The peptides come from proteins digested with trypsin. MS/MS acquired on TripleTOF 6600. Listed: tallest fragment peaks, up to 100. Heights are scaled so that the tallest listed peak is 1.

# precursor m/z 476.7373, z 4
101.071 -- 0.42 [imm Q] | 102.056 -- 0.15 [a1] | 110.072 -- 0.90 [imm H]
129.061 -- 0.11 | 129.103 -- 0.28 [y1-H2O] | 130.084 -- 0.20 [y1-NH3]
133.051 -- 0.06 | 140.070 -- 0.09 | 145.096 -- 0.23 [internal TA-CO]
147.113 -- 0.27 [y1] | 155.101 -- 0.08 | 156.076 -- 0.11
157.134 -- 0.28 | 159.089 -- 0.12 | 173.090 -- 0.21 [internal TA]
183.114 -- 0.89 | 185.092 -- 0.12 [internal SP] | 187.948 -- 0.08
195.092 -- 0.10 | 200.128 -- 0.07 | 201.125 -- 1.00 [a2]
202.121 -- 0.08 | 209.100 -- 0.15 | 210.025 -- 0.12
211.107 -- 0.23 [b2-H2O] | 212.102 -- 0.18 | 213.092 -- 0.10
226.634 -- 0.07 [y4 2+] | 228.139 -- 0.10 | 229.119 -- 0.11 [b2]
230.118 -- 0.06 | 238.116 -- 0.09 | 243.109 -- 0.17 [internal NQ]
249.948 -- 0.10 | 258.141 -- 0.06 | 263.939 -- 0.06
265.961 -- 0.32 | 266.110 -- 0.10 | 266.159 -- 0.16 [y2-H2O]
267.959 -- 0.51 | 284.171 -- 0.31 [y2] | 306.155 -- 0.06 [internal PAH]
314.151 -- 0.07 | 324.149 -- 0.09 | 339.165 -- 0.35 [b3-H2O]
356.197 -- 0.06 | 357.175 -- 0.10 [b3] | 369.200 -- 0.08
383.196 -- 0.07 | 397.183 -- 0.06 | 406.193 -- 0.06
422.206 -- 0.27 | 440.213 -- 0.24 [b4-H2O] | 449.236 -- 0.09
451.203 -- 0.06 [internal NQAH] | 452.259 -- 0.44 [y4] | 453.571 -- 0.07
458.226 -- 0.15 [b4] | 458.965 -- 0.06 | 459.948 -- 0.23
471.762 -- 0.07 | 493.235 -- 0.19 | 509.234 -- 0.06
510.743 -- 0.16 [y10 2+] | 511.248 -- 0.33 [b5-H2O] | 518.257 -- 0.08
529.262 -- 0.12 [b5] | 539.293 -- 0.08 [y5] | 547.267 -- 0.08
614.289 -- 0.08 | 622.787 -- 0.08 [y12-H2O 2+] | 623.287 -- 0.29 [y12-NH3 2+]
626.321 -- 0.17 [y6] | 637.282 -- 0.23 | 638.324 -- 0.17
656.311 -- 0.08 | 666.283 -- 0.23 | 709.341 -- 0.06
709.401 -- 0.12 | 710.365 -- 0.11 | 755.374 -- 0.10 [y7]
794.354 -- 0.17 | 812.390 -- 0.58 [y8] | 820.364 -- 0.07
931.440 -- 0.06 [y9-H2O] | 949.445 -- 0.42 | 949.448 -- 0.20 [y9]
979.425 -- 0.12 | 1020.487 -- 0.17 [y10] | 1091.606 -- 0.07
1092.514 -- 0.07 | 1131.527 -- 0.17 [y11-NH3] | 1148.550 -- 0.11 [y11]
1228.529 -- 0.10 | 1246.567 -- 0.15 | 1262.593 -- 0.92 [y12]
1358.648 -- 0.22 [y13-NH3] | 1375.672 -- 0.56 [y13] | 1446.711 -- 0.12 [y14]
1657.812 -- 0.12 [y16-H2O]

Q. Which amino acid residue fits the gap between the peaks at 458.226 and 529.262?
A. Difference 71.036, in line with alanine (A) (residue mass 71.037).

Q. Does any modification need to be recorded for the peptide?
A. None.

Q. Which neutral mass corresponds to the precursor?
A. The m/z less the proton mass (1.00728), all multiplied by 4, is 1902.920 Da.

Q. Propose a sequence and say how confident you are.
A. EVQTALNQAHGESSPAHK - 99%